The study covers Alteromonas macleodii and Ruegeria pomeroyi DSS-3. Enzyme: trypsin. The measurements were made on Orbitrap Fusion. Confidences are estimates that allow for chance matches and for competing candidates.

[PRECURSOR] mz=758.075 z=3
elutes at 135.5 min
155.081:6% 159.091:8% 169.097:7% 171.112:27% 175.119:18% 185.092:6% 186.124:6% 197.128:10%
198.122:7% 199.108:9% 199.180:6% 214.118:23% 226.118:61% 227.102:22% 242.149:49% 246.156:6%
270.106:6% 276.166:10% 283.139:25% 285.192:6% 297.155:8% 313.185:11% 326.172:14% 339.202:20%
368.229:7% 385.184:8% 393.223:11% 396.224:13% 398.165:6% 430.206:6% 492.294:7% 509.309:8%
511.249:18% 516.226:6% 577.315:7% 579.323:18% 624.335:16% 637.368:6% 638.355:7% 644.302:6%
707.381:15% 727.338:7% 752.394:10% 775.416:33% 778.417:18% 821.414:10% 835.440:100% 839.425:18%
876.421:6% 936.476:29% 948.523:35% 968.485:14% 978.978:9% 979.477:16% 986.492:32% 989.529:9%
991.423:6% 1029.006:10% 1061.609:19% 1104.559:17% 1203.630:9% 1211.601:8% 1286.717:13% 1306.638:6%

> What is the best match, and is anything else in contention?
DPGAGLIQSFPQLIGAQSVFAR 0.99

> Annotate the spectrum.
155.081,internal PG
171.112,internal GL
175.119,y1
185.092,a2
198.122,internal PQ-28
226.118,internal PQ
242.149,internal IQ
246.156,y2
270.106,b3
283.139,internal PGAG
339.202,internal PQL
393.223,y3
396.224,internal PGAGL
398.165,b5
492.294,y4
509.309,internal PQLIG
511.249,b6
579.323,y5
624.335,b7
707.381,y6
752.394,b8
778.417,y7
821.414,b9-18
835.440,y8
839.425,b9
948.523,y9
968.485,b10-18
986.492,b10
1061.609,y10
1211.601,b12
1286.717,y12

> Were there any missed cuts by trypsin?
It has none.

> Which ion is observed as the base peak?
m/z 835.440 is assigned as y8, that is, the last 8 residues (GAQSVFAR), charge 1+.

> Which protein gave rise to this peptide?
Glucans biosynthesis glucosyltransferase H (SPO2890, Q5LPF8, Ruegeria pomeroyi), residues 245 to 266.

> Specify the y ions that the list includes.
y1, y2, y3, y4, y5, y6, y7, y8, y9, y10 and y12.